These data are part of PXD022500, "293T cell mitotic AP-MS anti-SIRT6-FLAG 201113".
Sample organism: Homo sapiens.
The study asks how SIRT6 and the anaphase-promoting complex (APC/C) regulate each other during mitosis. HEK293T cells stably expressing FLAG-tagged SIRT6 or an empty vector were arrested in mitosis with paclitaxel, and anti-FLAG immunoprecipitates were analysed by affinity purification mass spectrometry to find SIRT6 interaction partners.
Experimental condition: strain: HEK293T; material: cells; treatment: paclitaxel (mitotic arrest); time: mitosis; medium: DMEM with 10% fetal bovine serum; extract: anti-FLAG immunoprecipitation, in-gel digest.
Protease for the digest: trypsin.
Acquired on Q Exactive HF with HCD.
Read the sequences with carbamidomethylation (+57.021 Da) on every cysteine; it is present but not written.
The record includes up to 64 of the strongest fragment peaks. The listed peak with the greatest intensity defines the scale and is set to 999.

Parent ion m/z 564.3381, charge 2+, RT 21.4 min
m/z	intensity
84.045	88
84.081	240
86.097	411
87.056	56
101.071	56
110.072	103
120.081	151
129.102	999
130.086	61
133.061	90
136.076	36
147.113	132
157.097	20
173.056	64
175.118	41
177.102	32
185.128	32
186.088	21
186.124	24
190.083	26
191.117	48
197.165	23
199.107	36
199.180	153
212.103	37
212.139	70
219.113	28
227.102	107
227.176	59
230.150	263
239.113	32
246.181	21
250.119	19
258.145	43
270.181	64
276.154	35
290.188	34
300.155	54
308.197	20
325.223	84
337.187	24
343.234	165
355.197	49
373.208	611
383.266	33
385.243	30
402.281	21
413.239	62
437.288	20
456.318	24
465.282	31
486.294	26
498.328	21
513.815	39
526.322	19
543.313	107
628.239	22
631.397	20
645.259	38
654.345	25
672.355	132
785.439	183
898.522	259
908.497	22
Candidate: TKLIEGLPEK
Reliability: almost certain, 99%
Other contenders: n/a
Modified residues: none; Formula: C51H90N12O16; Mass error: +1.7 ppm; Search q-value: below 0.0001; From protein: Large ribosomal subunit protein mL37 (MRPL37, Q9BZE1); Position in protein: 126-135; Measured neutral mass: 1126.662 Da; Residues whose order the peaks leave open: none
Annotated peaks: y1 at 147.113, y2 at 276.154, y3 at 373.208, y4 at 486.294, y5 at 543.313, y6 at 672.355, y7 at 785.439, y8 at 898.522, y9^2+ at 513.815, b2 at 230.150, b3 at 343.234, b4 at 456.318, y1-H2O at 129.102, y1-NH3 at 130.086, y2-H2O at 258.145, y3-H2O at 355.197, y6-H2O at 654.345, b2-H2O at 212.139, b3-H2O at 325.223, internal-PE-CO at 199.107, internal-LI-CO at 199.180, internal-PE at 227.102, internal-LI at 227.176, internal-IEG at 300.155, internal-LIEG at 413.239, Imm-E-H2O at 84.045, Imm-K-NH3 at 84.081, Imm-L/I at 86.097